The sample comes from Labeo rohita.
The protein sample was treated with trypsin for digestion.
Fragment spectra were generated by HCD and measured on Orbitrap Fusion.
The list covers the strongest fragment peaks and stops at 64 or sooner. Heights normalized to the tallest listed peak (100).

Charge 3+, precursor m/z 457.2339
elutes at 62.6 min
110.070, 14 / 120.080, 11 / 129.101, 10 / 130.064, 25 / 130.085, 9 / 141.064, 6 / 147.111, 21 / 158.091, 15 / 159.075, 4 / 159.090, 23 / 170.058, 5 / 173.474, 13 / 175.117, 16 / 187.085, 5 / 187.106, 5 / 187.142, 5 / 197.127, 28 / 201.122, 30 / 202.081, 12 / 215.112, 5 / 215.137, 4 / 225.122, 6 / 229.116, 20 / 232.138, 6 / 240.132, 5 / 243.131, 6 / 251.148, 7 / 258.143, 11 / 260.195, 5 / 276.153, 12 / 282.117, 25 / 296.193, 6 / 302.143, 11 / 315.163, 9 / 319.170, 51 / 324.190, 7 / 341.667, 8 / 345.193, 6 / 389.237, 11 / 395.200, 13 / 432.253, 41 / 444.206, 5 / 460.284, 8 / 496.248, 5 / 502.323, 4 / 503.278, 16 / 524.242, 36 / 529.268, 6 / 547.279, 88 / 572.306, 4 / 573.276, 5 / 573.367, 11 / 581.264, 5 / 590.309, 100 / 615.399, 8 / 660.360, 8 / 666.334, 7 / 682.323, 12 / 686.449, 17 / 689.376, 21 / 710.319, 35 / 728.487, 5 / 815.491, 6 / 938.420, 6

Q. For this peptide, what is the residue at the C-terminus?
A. Arginine (R)

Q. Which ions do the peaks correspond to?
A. {"imm H": 110.070, "y1-17": 158.091, "imm W": 159.090, "y1": 175.117, "internal IS": 201.122, "y2-17": 215.112, "internal LE-28": 215.137, "internal LE-18": 225.122, "internal ID": 229.116, "y2": 232.138, "internal ISG-18": 240.132, "internal LE": 243.131, "internal HL": 251.148, "internal ISG": 258.143, "b3": 282.117, "y3-17": 302.143, "y3": 319.170, "b4": 395.200, "y4": 432.253, "a5": 496.248, "b5": 524.242, "y5-18": 529.268, "y5": 547.279, "y6": 660.360, "a6": 682.323, "b6": 710.319, "b8": 938.420}

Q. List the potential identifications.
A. SGHLEWIDISGR
Chance of being right: 99%

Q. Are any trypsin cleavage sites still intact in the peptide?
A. No missed sites.

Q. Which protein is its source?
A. Glutaredoxin-1 (ROHU_029365, A0A498LZX5), residues 39 to 50.